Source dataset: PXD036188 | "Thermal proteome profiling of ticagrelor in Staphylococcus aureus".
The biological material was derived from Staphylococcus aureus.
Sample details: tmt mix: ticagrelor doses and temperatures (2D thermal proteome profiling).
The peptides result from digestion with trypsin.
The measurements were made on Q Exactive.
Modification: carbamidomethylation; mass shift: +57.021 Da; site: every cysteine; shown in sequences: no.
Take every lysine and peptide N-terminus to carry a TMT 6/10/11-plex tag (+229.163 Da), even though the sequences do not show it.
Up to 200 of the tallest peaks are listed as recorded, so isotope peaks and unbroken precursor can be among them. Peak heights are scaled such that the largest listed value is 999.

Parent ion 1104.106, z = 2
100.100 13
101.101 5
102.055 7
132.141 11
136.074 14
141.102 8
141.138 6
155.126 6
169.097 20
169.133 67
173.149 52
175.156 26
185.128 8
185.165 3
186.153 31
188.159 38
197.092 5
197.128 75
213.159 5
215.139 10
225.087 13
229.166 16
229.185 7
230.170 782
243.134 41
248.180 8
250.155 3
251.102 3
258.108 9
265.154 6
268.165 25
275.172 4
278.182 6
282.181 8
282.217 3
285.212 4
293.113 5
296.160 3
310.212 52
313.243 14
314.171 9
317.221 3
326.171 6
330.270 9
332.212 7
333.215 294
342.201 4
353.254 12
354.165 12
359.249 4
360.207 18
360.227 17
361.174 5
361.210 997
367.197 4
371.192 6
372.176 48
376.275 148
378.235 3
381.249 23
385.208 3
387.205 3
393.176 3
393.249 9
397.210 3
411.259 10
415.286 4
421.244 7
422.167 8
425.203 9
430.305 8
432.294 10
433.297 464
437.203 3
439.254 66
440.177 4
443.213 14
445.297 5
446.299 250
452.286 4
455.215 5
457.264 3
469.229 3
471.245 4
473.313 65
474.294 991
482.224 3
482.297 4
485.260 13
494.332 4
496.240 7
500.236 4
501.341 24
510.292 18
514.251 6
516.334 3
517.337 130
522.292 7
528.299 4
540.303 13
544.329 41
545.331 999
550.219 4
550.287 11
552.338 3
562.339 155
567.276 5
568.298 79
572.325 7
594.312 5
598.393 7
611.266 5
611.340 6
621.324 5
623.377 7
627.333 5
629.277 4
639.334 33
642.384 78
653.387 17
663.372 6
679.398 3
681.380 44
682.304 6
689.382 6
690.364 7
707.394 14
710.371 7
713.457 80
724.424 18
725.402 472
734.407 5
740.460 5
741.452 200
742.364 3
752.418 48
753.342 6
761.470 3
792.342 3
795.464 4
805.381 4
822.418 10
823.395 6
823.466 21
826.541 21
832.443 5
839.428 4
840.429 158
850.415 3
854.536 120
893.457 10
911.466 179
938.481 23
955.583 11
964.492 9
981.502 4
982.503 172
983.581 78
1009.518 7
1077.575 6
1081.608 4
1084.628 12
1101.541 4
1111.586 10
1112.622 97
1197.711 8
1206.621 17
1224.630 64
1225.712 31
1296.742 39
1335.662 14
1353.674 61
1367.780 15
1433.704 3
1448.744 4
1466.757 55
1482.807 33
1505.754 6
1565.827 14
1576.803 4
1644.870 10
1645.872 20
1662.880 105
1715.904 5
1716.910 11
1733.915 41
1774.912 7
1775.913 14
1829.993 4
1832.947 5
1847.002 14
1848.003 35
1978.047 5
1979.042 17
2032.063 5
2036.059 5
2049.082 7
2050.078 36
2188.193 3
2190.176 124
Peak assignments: 102.06 -> E immonium, 136.07 -> Y immonium, 141.10 -> internal-AP-CO, 169.10 -> internal-AP, 169.13 -> internal-PV-CO, 185.13 -> internal-IA, 185.17 -> internal-VL-CO, 197.13 -> internal-PV, 213.16 -> internal-VL, 215.14 -> internal-LE-CO, 230.17 -> whole tag, 243.13 -> internal-LE, 258.11 -> internal-AAD, 268.17 -> internal-APV, 282.18 -> internal-IAP, 293.11 -> internal-YE, 296.16 -> internal-ELA-H2O, 310.21 -> internal-PVL, 314.17 -> internal-ELA, 333.22 -> a(1), 342.20 -> internal-VLE, 354.17 -> internal-LEE-H2O, 359.25 -> y(1)-NH3, 361.21 -> b(1), 371.19 -> internal-LAAD, 372.18 -> internal-LEE, 376.28 -> y(1), 381.25 -> internal-IAPV, 385.21 -> internal-ELAA, 415.29 -> y(2)-H2O, 433.30 -> y(2), 439.25 -> internal-PVLE, 443.21 -> internal-EELA, 446.30 -> a(2), 471.25 -> internal-VLEE, 474.29 -> b(2), 485.26 -> internal-LEEL, 517.34 -> a(3), 544.33 -> y(3)-H2O, 545.33 -> b(3), 562.34 -> y(3), 568.30 -> internal-PVLEE, 642.38 -> b(4), 681.38 -> internal-PVLEEL, 707.39 -> y(4)-H2O, 713.46 -> a(5), 725.40 -> y(4), 741.45 -> b(5), 822.42 -> y(5)-H2O, 823.40 -> y(5)-NH3, 826.54 -> a(6), 840.43 -> y(5), 854.54 -> b(6), 893.46 -> y(6)-H2O, 911.47 -> y(6), 955.58 -> a(7), 964.49 -> y(7)-H2O, 982.50 -> y(7), 983.58 -> b(7), 1077.58 -> y(8)-H2O, 1084.63 -> a(8), 1112.62 -> b(8), 1197.71 -> a(9), 1206.62 -> y(9)-H2O, 1224.63 -> y(9), 1225.71 -> b(9), 1296.74 -> b(10), 1335.66 -> y(10)-H2O, 1353.67 -> y(10), 1367.78 -> b(11), 1448.74 -> y(11)-H2O, 1466.76 -> y(11), 1482.81 -> b(12), 1565.83 -> y(12), 1644.87 -> y(13)-H2O, 1645.87 -> b(13), 1662.88 -> y(13), 1715.90 -> y(14)-H2O, 1733.92 -> y(14), 1774.91 -> b(14), 1847.00 -> y(15)
Candidates:
1) MIAPVLEELAADYEGK 0.99
Modified residues: only the fixed ones; Calculated mass: 2206.1961 Da; Intensity explained: 87%; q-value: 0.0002; Precursor neutral mass: 2206.197 Da